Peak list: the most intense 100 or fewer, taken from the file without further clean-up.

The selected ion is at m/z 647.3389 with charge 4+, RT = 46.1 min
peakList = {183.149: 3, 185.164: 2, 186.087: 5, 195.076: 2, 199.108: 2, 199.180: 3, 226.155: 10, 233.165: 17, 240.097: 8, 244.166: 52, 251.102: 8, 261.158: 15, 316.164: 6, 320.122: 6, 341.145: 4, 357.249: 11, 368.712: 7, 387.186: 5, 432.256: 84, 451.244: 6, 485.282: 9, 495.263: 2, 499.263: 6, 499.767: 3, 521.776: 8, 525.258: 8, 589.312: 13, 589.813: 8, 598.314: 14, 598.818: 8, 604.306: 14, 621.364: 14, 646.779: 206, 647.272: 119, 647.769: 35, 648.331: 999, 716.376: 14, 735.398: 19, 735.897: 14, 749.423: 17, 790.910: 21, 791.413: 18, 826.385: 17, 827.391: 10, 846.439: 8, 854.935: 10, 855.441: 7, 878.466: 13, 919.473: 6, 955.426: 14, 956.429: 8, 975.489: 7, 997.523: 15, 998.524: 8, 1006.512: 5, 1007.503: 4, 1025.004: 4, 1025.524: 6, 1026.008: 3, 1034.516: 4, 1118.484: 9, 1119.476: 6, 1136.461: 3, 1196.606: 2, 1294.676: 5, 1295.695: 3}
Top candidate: IFLSERHNPTVTGQQEQTYLPK - 90%
Monoisotopic mass: 2585.3238 Da
Precursor error: +1.0 ppm
Intensity explained: 16%
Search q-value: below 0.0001
From protein: La-related protein 4 (Larp4, Q8BWW4)
Location: 402-423
Observed mass: 2585.326 Da
What each peak is: int. GQ 186.087, int. PT 199.108, y2-H2O 226.155, a2 233.165, y2 244.166, b2 261.158, y3 357.249, b8^2 499.263, b8^2 iso1 499.767, b10-H2O^2 589.312, b10-H2O^2 iso1 589.813, b10^2 598.314, b10^2 iso1 598.818, y5 621.364, y6 749.423, b14^2 790.910, b14^2 iso1 791.413, b15-NH3^2 846.439, b15^2 854.935, b15^2 iso1 855.441, y7 878.466, b16^2 919.473, b8 997.523, b8 iso1 998.524, y8 1006.512, b18-H2O^2 1025.004, b11 1294.676

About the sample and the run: This one is from Mus musculus. Recorded for this sample: material: nuclear extract; extract: GFP-trap immunoprecipitate. Protein cleavage by trypsin. Instrument used: Q Exactive HF-X. Fragmentation used: HCD.